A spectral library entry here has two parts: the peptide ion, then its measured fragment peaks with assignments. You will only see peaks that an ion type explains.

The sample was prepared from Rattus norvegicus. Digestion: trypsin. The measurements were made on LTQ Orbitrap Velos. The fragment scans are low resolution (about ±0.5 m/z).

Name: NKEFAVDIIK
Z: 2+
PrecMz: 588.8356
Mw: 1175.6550
m/z,I,annotation
225.1,8,b2-H2O
226.1,13,b2-NH3
354.2,8,b3-H2O
372.2,32,b3
373.3,19,y3
488.3,36,y4
519.4,19,b4
531.9,23,y9^2+
570.4,10,y5-NH3
658.5,18,y6
804.5,6,b7
805.6,51,y7
900.4,5,b8-NH3
934.5,100,y8
935.6,53,y8 13C
1030.5,7,b9
Reliability: 99%